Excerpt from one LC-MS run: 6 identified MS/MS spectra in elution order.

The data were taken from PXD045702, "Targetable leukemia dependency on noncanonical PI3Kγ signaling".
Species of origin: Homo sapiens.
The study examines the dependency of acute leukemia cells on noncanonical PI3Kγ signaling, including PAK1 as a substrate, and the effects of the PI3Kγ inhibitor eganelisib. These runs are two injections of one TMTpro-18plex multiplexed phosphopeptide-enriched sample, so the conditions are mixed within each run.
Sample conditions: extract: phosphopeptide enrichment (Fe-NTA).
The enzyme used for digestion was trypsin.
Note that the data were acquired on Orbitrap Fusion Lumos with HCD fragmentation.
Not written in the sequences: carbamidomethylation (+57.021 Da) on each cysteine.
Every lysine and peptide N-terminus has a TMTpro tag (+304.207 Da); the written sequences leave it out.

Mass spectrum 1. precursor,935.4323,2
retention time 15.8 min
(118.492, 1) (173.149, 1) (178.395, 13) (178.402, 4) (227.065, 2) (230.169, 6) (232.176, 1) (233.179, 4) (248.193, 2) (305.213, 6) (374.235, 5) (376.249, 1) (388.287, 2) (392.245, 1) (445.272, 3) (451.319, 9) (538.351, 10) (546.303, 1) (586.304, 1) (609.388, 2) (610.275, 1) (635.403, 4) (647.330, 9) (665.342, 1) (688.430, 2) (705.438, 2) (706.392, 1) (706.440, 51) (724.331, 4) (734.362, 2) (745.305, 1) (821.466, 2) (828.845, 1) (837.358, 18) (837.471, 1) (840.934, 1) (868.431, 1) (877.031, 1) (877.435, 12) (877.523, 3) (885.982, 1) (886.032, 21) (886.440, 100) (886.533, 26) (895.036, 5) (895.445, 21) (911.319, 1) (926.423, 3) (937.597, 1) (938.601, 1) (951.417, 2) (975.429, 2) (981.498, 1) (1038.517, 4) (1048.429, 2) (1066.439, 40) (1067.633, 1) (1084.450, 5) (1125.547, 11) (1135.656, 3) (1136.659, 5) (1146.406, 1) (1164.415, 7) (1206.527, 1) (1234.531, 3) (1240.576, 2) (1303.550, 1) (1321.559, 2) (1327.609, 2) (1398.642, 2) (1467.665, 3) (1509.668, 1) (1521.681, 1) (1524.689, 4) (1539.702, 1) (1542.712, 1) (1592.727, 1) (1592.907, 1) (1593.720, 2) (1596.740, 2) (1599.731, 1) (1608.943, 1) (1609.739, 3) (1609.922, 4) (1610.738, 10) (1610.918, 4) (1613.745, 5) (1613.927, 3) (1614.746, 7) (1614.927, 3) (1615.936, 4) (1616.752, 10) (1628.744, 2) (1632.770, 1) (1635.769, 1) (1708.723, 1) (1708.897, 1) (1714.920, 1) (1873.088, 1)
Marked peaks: 451.319 = y1 | 538.351 = y2 | 609.388 = y3 | 706.440 = y4 | 821.466 = y5 | 981.498 = y6 | 1038.517 = y7 | 1125.547 = y8 | 1240.576 = y9 | 1327.609 = y10 | 1398.642 = y11 | 745.305 = b4 | 1164.415 = b8 | 688.430 = y4-H2O | 445.272 = b2-H3PO4 | 647.330 = b4-H3PO4 | 734.362 = b5-H3PO4 | 951.417 = b7-H3PO4 | 1066.439 = b8-H3PO4 | 1146.406 = b8-H2O | 1234.531 = b10-H3PO4 | 1321.559 = b11-H3PO4 | 886.440 = precursor-H3PO4 2+ | 926.423 = precursor-H2O 2+ | 305.213 = tag ion
Sequence: S(+79.97)ASDSGCDPASK (95%)
Calculated mass: 1868.8473 Da; Intensity explained: 50%; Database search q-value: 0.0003

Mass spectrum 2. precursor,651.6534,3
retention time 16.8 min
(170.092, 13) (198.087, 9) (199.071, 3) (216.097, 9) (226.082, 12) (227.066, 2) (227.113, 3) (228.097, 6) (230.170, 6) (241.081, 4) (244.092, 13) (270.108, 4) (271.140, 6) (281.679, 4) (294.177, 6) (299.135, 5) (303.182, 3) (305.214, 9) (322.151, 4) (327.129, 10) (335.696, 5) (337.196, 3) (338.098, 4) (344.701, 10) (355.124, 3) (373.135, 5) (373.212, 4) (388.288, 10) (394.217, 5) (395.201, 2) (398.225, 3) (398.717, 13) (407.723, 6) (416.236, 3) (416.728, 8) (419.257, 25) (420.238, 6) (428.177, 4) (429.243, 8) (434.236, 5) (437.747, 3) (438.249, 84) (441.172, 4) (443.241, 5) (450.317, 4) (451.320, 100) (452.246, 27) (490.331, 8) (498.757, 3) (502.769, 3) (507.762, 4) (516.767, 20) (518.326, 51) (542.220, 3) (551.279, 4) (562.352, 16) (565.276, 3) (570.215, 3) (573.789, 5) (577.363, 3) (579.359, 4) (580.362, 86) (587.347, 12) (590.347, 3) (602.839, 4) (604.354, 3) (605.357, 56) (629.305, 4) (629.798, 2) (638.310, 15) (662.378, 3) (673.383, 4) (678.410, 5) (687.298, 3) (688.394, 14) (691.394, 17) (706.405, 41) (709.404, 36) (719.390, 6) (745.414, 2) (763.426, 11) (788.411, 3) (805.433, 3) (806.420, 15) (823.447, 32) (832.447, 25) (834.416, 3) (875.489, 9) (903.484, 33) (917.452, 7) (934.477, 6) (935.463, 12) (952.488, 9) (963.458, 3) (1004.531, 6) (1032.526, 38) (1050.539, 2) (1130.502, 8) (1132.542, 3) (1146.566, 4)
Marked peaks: 451.320 = y1 | 580.362 = y2 | 709.404 = y3 | 823.447 = y4 | 952.488 = y5 | 419.257 = b1 | 518.326 = b2 | 605.357 = b3 | 706.405 = b4 | 763.426 = b5 | 1130.502 = b8 | 562.352 = y2-H2O | 281.679 = y2-H2O 2+ | 691.394 = y3-H2O | 805.433 = y4-H2O | 806.420 = y4-NH3 | 934.477 = y5-H2O | 935.463 = y5-NH3 | 587.347 = b3-H2O | 688.394 = b4-H2O | 745.414 = b5-H2O | 832.447 = b6-H3PO4 | 903.484 = b7-H3PO4 | 1032.526 = b8-H3PO4 | 1146.566 = b9-H3PO4 | 490.331 = a2 | 577.363 = a3 | 678.410 = a4 | 216.097 = internal EN-CO | 226.082 = internal EN-H2O | 244.092 = internal EN | 355.124 = internal ENE-H2O | 373.135 = internal ENE | 305.214 = tag ion
Sequence: NVSTGS(+79.97)AENEEK (95%)
Calculated mass: 1951.9385 Da; Intensity explained: 62%; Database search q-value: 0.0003

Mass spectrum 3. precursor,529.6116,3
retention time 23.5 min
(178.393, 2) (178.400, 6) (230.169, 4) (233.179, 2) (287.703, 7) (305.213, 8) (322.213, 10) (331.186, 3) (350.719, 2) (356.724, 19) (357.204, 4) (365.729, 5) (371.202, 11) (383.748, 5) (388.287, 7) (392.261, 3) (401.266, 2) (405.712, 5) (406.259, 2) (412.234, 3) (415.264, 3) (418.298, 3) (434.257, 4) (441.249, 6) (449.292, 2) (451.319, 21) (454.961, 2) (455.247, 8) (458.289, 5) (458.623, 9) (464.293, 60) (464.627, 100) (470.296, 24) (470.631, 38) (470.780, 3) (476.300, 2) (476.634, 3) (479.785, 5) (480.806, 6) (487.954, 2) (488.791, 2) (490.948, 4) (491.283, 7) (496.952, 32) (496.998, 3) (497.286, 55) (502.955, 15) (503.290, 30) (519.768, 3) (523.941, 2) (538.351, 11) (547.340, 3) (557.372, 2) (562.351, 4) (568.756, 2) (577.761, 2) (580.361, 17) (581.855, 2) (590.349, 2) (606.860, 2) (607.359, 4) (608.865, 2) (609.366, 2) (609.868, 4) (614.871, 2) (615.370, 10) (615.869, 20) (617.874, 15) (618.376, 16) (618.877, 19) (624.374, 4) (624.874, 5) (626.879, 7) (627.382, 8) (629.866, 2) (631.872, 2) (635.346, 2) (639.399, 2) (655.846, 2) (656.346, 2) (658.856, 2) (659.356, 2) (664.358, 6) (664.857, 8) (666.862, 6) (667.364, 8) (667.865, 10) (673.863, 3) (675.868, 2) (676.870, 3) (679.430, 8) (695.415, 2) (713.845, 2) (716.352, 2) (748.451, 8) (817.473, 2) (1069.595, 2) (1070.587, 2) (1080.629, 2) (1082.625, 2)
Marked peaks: 451.319 = y1 | 580.361 = y2 | 679.430 = y3 | 418.298 = b1 | 287.703 = b2 2+ | 371.202 = b3 2+ | 568.756 = b6 2+ | 562.351 = y2-H2O | 748.451 = y4-H3PO4 | 557.372 = b2-NH3 | 322.213 = b3-H3PO4 2+ | 405.712 = b4-H3PO4 2+ | 455.247 = b5-H3PO4 2+ | 519.768 = b6-H3PO4 2+ | 496.952 = precursor-H3PO4 3+ | 305.213 = tag ion | 497.286 = precursor-H3PO4 3+ iso1
Sequence: IRS(+79.97)S(+79.97)VEK (99%)
Calculated mass: 1585.8127 Da; Intensity explained: 25%; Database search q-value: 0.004

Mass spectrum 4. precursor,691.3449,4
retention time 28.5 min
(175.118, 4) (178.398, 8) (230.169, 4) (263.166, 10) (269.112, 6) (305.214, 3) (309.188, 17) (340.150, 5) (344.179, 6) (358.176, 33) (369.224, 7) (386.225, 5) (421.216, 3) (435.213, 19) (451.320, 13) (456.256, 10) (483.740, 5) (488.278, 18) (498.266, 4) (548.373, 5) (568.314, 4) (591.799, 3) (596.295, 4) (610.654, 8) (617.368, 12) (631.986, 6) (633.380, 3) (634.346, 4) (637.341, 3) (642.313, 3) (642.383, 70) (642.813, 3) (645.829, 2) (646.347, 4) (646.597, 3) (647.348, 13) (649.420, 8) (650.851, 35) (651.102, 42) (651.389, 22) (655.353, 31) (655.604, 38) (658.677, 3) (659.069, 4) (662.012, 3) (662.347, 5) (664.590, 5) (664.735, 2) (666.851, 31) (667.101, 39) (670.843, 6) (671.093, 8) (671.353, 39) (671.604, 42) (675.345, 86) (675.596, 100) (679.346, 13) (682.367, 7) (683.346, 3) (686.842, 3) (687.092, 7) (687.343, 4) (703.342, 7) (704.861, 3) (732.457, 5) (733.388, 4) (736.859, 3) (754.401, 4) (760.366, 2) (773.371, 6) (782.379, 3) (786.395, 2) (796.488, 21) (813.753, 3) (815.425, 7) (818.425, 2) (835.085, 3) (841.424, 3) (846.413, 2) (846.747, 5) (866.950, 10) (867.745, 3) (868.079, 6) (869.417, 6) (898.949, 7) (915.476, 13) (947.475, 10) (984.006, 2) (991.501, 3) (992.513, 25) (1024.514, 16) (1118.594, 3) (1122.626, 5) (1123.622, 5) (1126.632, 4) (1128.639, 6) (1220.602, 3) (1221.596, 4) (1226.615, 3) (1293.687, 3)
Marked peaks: 175.118 = y1 | 369.224 = y3 | 263.166 = y4 2+ | 679.346 = y12 2+ | 736.859 = y13 2+ | 786.395 = y14 2+ | 898.949 = y16 2+ | 947.475 = y17 2+ | 631.986 = y17 3+ | 1024.514 = y19 2+ | 683.346 = y19 3+ | 358.176 = b3 2+ | 869.417 = b5 | 435.213 = b5 2+ | 483.740 = b6 2+ | 596.295 = b8 2+ | 645.829 = b9 2+ | 703.342 = b10 2+ | 782.379 = b12 2+ | 637.341 = y5-NH3 | 591.799 = y10-NH3 2+ | 1293.687 = y12-CH4SO | 647.348 = y12-CH4SO 2+ | 704.861 = y13-CH4SO 2+ | 841.424 = y15-H2O 2+ | 866.950 = y16-CH4SO 2+ | 915.476 = y17-CH4SO 2+ | 992.513 = y19-CH4SO 2+ | 617.368 = b3-H3PO4 | 309.188 = b3-H3PO4 2+ | 386.225 = b5-H3PO4 2+ | 733.388 = b12-H3PO4 2+ | 773.371 = b12-H2O 2+ | 666.851 = precursor-H3PO4 4+ | 675.345 = precursor-CH4SO 4+ | 686.842 = precursor-H2O 4+ | 687.092 = precursor-NH3 4+ | 305.214 = tag ion | 667.101 = precursor-H3PO4 4+ iso1 | 675.596 = precursor-CH4SO 4+ iso1 | 687.343 = precursor-NH3 4+ iso1
Sequence: SRS(+79.97)PGPPQVDGTPTM(+15.99)SLERPPR (85%); alternatively S(+79.97)RSPGPPQVDGTPTM(+15.99)SLERPPR (5%)
The fragments leave the site open.
Calculated mass: 2761.3543 Da; Intensity explained: 48%; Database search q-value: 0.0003

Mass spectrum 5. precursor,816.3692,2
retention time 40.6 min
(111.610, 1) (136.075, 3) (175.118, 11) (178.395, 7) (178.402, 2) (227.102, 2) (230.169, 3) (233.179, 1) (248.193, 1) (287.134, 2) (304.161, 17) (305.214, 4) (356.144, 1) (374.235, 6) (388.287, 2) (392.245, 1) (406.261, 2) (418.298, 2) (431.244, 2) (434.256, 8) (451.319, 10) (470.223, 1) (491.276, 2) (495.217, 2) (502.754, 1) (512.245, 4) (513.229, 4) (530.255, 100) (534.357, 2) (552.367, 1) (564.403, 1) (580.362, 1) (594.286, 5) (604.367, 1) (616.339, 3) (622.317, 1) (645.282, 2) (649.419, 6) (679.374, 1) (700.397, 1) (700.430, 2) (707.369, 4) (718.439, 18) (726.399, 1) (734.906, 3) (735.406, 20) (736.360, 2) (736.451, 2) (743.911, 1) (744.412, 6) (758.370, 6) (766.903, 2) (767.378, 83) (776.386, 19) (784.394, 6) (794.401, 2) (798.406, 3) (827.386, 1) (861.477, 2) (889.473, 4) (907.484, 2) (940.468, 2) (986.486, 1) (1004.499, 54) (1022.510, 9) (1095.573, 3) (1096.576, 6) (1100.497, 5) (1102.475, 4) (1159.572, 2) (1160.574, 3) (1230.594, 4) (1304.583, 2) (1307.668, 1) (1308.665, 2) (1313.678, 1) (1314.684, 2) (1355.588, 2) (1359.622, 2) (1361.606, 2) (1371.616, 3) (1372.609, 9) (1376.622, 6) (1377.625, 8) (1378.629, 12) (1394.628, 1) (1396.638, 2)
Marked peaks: 175.118 = y1 | 304.161 = y2 | 530.255 = y4 | 645.282 = y5 | 758.370 = y6 | 434.256 = b1 | 594.286 = b2 | 707.369 = b3 | 1102.475 = b6 | 287.134 = y2-NH3 | 512.245 = y4-H2O | 513.229 = y4-NH3 | 827.386 = y7-H3PO4 | 940.468 = y8-H3PO4 | 1100.497 = y9-H3PO4 | 776.386 = b4-H3PO4 | 889.473 = b5-H3PO4 | 1004.499 = b6-H3PO4 | 1230.594 = b8-H3PO4 | 406.261 = a1 | 679.374 = a3 | 767.378 = precursor-H3PO4 2+ | 227.102 = internal PE | 356.144 = internal PEE | 305.214 = tag ion
Sequence: ECLS(+79.97)LDPEER (99%)
Calculated mass: 1630.7234 Da; Intensity explained: 61%; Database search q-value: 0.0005

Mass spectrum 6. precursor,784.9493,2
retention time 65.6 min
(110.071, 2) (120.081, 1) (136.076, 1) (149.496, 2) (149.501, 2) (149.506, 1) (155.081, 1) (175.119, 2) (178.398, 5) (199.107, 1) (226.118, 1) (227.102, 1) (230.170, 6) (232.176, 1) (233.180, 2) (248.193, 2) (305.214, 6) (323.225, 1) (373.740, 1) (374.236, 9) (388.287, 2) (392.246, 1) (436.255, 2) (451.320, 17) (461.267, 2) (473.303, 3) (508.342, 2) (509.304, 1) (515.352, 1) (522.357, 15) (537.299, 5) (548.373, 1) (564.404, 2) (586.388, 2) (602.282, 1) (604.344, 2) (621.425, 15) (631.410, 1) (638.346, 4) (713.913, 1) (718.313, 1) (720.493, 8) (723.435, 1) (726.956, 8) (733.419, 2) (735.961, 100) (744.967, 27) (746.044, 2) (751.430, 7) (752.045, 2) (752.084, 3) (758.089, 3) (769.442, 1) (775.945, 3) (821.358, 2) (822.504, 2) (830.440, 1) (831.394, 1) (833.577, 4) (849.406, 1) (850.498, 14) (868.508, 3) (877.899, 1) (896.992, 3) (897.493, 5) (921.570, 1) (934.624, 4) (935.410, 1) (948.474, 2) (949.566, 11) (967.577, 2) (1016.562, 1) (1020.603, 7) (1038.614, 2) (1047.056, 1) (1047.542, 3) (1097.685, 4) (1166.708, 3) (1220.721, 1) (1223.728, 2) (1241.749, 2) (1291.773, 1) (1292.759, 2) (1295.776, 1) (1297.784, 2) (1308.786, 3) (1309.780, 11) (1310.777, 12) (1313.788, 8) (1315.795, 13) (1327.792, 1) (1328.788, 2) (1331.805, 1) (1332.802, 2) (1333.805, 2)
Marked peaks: 451.320 = y1 | 522.357 = y2 | 621.425 = y3 | 720.493 = y4 | 833.577 = y5 | 934.624 = y6 | 1097.685 = y7 | 849.406 = b4 | 948.474 = b5 | 1047.542 = b6 | 537.299 = b2-H3PO4 | 638.346 = b3-H3PO4 | 718.313 = b3-H2O | 751.430 = b4-H3PO4 | 831.394 = b4-H2O | 850.498 = b5-H3PO4 | 949.566 = b6-H3PO4 | 1020.603 = b7-H3PO4 | 735.961 = precursor-H3PO4 2+ | 775.945 = precursor-H2O 2+ | 136.076 = immonium Y | 305.214 = tag ion
Sequence: S(+79.97)YTLVVAK (99%)
Calculated mass: 1567.8872 Da; Intensity explained: 53%; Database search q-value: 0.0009